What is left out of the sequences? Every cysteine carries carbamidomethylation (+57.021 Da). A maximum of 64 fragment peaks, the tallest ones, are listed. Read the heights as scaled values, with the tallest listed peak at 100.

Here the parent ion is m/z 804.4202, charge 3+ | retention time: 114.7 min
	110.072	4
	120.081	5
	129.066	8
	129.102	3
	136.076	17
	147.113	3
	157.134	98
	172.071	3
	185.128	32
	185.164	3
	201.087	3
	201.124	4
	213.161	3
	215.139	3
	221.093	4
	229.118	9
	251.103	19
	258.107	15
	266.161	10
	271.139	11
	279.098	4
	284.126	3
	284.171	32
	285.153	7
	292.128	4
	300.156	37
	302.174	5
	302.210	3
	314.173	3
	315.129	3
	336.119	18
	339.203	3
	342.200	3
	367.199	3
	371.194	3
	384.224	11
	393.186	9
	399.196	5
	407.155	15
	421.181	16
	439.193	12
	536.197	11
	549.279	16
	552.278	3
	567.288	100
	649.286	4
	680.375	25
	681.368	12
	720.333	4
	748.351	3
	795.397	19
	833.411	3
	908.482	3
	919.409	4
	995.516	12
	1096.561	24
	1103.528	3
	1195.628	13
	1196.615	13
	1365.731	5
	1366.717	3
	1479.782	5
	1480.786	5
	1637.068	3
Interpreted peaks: imm H 110.072, internal-GA 129.066, y1-H2O 129.102, imm Y 136.076, y1 147.113, a2 157.134, internal-NG 172.071, b2 185.128, internal-IV-CO 185.164, internal-AE 201.087, internal-VT 201.124, internal-IV 213.161, internal-YG 221.093, internal-ID 229.118, internal-DY-CO 251.103, internal-GAE 258.107, y2-H2O 266.161, internal-VNG 271.139, internal-DY 279.098, internal-PAD 284.126, y2 284.171, internal-NGL 285.153, internal-YGA 292.128, b3 300.156, internal-AEI 314.173, internal-DYG 336.119, internal-EIV 342.200, internal-GAEI 371.194, internal-IVNG 384.224, y3 399.196, internal-DYGA 407.155, internal-PADH 421.181, y5-H2O 549.279, y5 567.288, y6 680.375, y7 795.397, b8 833.411, y8 908.482, y9 995.516, y10 1096.561, b11 1103.528, y11 1195.628, y13 1365.731, y14 1479.782, y14 isotope 1480.786
First choice: AIDYGAEIVNGLVTSIDIPADHK
Confidence: confident, 99%
Lower-ranked matches: nothing close
Modified residues: none
Error: +0.3 ppm
Share of listed intensity explained: 86%
Bond coverage: 16 of 22
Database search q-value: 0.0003
Source protein: Geranylgeranyl diphosphate reductase, chloroplastic (PTTT1_LOCUS1495, A0A8J9T4A5)
Residues: 42-64
Species: Phaeodactylum tricornutum
Residues the ladder does not order: A1-I2, Y4-I8, P19-A20

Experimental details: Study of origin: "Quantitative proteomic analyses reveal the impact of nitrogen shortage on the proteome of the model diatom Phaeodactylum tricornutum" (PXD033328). The sample analysed here came from Phaeodactylum tricornutum. Sample details: strain: Pt1 CCMP2561; material: cells; time: 7 days. The peptides result from digestion with trypsin. Fragmentation: HCD; instrument: Q Exactive HF.